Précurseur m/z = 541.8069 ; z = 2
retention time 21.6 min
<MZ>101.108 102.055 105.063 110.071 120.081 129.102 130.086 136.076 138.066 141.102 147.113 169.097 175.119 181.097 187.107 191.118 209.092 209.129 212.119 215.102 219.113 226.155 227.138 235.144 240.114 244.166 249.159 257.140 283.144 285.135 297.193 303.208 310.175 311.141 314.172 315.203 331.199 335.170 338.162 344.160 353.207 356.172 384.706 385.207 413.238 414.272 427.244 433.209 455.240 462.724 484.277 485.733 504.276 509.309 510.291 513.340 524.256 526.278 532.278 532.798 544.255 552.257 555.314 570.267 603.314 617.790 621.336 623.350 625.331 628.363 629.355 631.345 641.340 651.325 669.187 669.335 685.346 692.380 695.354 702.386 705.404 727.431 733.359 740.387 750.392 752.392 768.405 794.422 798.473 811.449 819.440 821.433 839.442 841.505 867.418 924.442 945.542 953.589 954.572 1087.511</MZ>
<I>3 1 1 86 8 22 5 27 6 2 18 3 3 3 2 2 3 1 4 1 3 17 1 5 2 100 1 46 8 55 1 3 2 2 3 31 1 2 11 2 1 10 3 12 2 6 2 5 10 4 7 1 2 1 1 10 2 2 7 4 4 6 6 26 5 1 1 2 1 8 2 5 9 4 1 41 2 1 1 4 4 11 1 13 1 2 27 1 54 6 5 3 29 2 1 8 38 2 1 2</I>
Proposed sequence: HFAVDVVAPK (confident)
PTMs: none; Elemental formula: C51H79N13O13; Calculated mass: 1081.5920 Da; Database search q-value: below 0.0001; Organism: Cellulophaga lytica; Residues the ladder does not order: none
Ions assigned:
  101.108 immonium K
  110.071 immonium H
  120.081 immonium F
  129.102 y1-H2O+
  130.086 y1-NH3+
  141.102 internal-AP-CO
  147.113 y1+
  169.097 internal-AP
  187.107 internal-VD-CO
  191.118 internal-FA-CO
  215.102 internal-VD
  219.113 internal-FA
  226.155 y2-H2O+
  227.138 y2-NH3+
  244.166 y2+
  257.140 a2+
  285.135 b2+
  297.193 y3-H2O+
  314.172 internal-VDV
  315.203 y3+
  335.170 b6++
  338.162 b3-H2O+
  356.172 b3+
  384.706 b7++
  385.207 internal-AVDV
  413.238 internal-VDVV
  414.272 y4+
  427.244 a4+
  433.209 internal-FAVD
  455.240 b4+
  513.340 y5+
  532.798 precursor-H2O++
  552.257 b5-H2O+
  570.267 b5+
  628.363 y6+
  641.340 a6+
  651.325 b6-H2O+
  669.335 b6+
  727.431 y7+
  750.392 b7-H2O+
  768.405 b7+
  798.473 y8+
  811.449 a8+
  821.433 b8-H2O+
  839.442 b8+
  945.542 y9+
Looks chimeric with: EPYFYGDENAKYK, charge 3, m/z 541.92; its peaks: y2+ 310.175, y4+ 509.309, y5+ 623.350, y6+ 752.392, y7+ 867.418, y8+ 924.442, y9+ 1087.511

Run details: Species in the dataset: Cellulophaga lytica and Pseudosulfitobacter pseudonitzschiae. The sample: material: cells from agar colonies; medium: RMAR agar (1.2% agar). The digestion used trypsin. Note that the data were acquired on Orbitrap Exploris 480 with HCD fragmentation.